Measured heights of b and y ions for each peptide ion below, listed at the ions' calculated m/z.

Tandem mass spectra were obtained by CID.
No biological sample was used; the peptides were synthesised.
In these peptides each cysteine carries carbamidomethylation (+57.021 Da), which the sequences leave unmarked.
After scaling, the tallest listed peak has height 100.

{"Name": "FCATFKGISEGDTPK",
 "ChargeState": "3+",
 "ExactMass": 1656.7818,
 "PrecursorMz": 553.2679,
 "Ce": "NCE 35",
 "peak_list": [[173.110, 1, "y(3) 2+"], [230.624, 1, "y(4) 2+"], [244.166, 1, "y(2)"], [259.134, 1, "y(5) 2+"], [308.106, 11, "b(2)"], [323.656, 1, "y(6) 2+"], [345.213, 2, "y(3)"], [367.172, 2, "y(7) 2+"], [378.181, 1, "b(6) 2+"], [379.143, 2, "b(3)"], [406.692, 1, "b(7) 2+"], [452.225, 1, "y(9) 2+"], [460.240, 1, "y(4)"], [463.234, 2, "b(8) 2+"], [480.191, 1, "b(4)"], [506.750, 1, "b(9) 2+"], [516.272, 1, "y(10) 2+"], [517.262, 5, "y(5)"], [571.271, 1, "b(10) 2+"], [589.806, 5, "y(11) 2+"], [627.260, 1, "b(5)"], [640.330, 9, "y(12) 2+"], [646.304, 2, "y(6)"], [657.295, 2, "b(12) 2+"], [675.849, 100, "y(13) 2+"], [707.819, 1, "b(13) 2+"], [733.336, 8, "y(7)"], [755.864, 15, "y(14) 2+"], [756.345, 15, "b(14) 2+"], [812.376, 1, "b(7)"], [846.420, 1, "y(8)"], [903.442, 3, "y(9)"], [925.460, 2, "b(8)"], [1012.492, 1, "b(9)"], [1031.537, 1, "y(10)"], [1141.535, 1, "b(10)"], [1178.605, 1, "y(11)"]]}

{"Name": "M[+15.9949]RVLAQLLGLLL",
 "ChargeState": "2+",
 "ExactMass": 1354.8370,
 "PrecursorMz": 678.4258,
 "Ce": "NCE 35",
 "peak_list": [[245.186, 9, "y(2)"], [304.144, 1, "b(2)"], [358.200, 9, "b(6) 2+"], [358.270, 9, "y(3)"], [403.212, 1, "b(3)"], [415.292, 2, "y(4)"], [499.794, 11, "b(9) 2+"], [516.296, 2, "b(4)"], [528.376, 4, "y(5)"], [556.336, 42, "b(10) 2+"], [587.333, 2, "b(5)"], [612.878, 100, "b(11) 2+"], [641.460, 10, "y(6)"], [715.392, 2, "b(6)"], [769.518, 2, "y(7)"], [828.476, 2, "b(7)"], [840.555, 1, "y(8)"], [941.560, 3, "b(8)"], [953.639, 1, "y(9)"], [998.582, 14, "b(9)"], [1052.708, 1, "y(10)"], [1111.666, 8, "b(10)"], [1208.809, 1, "y(11)"], [1224.750, 2, "b(11)"]]}

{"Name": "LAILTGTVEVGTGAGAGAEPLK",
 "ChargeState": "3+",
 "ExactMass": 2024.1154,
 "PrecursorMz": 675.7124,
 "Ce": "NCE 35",
 "peak_list": [[260.197, 2, "y(2)"], [279.168, 1, "y(5) 2+"], [298.213, 5, "b(3)"], [343.198, 2, "y(7) 2+"], [357.250, 38, "y(3)"], [407.227, 1, "y(9) 2+"], [411.297, 5, "b(4)"], [435.738, 3, "y(10) 2+"], [486.261, 47, "y(11) 2+"], [486.292, 47, "y(4)"], [512.344, 6, "b(5)"], [514.772, 6, "y(12) 2+"], [557.329, 31, "y(5)"], [564.306, 7, "y(13) 2+"], [569.366, 15, "b(6)"], [614.351, 100, "y(6)"], [628.828, 12, "y(14) 2+"], [670.413, 1, "b(7)"], [678.362, 1, "y(15) 2+"], [685.388, 24, "y(7)"], [728.886, 2, "y(16) 2+"], [742.409, 71, "y(8)"], [757.396, 6, "y(17) 2+"], [769.482, 3, "b(8)"], [813.446, 21, "y(9)"], [864.462, 2, "y(19) 2+"], [870.468, 21, "y(10)"], [898.524, 5, "b(9)"], [956.523, 2, "y(21) 2+"], [971.516, 4, "y(11)"], [997.593, 5, "b(10)"], [1028.537, 5, "y(12)"], [1054.614, 2, "b(11)"], [1127.605, 1, "y(13)"], [1155.662, 1, "b(12)"], [1212.683, 1, "b(13)"], [1283.721, 1, "b(14)"], [1340.742, 1, "b(15)"], [1468.801, 1, "b(17)"], [1668.880, 1, "b(19)"]]}